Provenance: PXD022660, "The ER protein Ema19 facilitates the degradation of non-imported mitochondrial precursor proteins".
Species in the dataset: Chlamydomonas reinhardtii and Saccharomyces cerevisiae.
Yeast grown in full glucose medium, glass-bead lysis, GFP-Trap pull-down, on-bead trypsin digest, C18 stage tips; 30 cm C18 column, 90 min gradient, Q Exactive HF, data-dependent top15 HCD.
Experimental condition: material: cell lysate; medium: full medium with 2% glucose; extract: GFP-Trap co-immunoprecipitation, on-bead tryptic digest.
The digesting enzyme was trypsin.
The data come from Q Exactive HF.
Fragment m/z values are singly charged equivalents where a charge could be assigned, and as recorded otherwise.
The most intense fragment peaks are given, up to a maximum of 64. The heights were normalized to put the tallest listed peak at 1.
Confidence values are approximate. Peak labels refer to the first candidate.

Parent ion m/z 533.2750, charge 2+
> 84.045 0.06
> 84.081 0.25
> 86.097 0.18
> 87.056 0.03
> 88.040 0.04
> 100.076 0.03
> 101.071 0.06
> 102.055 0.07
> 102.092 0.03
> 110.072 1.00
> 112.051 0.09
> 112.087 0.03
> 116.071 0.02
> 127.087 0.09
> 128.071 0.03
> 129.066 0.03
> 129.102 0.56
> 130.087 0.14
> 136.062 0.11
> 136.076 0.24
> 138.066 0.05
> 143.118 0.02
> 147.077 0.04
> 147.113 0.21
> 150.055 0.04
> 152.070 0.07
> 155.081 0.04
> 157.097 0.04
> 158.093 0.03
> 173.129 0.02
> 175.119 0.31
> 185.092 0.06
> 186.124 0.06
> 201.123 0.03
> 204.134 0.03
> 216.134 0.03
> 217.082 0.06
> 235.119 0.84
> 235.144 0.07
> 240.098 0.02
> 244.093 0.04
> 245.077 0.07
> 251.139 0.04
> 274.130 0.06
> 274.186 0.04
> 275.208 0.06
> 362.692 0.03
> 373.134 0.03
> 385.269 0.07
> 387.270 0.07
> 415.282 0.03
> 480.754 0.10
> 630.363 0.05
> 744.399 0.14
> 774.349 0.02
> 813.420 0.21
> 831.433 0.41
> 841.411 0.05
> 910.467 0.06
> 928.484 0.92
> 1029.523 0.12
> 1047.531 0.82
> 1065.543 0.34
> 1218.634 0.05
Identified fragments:
immonium E-H2O 84.045
immonium L/I 86.097
immonium N 87.056
immonium E 102.055
immonium H 110.072
immonium R-NH3 112.087
int PS-CO 157.097
y1-NH3 158.093
y1 175.119
int PS 185.092
b2 235.119
int NE 244.093
y2 274.186
y3 387.270
y5 630.363
y6 744.399
b7-H2O 774.349
y7-H2O 813.420
y7 831.433
y8-H2O 910.467
y8 928.484
parent 1065.543
Likeliest peptide: HPSNNELVR - 99%
Precursor error: -0.8 ppm
Matched intensity: 55%
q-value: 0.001
Protein's organism: Saccharomyces cerevisiae
Specificity: one end was not made by the enzyme
Residues whose order the peaks leave open: N5-E6